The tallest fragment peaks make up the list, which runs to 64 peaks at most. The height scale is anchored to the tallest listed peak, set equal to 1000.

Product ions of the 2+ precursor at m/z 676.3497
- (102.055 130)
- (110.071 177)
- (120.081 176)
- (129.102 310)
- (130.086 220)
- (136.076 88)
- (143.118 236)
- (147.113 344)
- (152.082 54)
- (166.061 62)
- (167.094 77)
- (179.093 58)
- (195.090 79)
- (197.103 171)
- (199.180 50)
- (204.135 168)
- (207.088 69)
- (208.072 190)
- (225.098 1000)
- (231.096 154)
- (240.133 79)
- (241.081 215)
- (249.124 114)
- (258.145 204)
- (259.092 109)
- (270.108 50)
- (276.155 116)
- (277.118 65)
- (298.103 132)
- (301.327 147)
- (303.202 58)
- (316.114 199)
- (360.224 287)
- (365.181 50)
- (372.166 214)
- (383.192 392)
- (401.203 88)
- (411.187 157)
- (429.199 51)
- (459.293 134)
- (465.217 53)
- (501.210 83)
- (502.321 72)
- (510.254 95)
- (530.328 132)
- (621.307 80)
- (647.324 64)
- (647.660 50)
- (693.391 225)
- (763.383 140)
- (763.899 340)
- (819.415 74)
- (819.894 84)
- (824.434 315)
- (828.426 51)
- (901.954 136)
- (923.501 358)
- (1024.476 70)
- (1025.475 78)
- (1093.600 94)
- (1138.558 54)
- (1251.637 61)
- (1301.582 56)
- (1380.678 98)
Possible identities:
1) EEGIVMYAVGVGK	99%
Mods: none | Elemental formula: C60H98N14O19S | Precursor error: -0.4 ppm | Bond coverage: 11 of 12 | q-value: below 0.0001 | From protein: Matrilin-4 (Matn4, O89029) | Residues: 517-529 | Protein's organism: Mus musculus | Measured neutral mass: 1350.685 Da
Annotation: 102.055 [a1], 129.102 [y1-H2O], 130.086 [y1-NH3], 136.076 [imm Y], 147.113 [y1], 204.135 [y2], 231.096 [a2], 241.081 [b2-H2O], 259.092 [b2], 298.103 [b3-H2O], 303.202 [y3], 316.114 [b3], 360.224 [y4], 401.203 [a4], 411.187 [b4-H2O], 429.199 [b4], 459.293 [y5], 465.217 [int VMYA], 510.254 [b5-H2O], 530.328 [y6], 693.391 [y7], 824.434 [y8], 923.501 [y9], 1093.600 [y11]

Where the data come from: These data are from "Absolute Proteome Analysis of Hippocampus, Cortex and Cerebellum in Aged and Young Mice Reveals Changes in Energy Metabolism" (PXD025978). The analysed material came from Mus musculus. Conditions of this sample: strain: C57BL/10J; extract: SDS lysate, MED FASP LysC and trypsin digest. Protein cleavage by trypsin. Fragmentation: HCD; instrument: Q Exactive HF.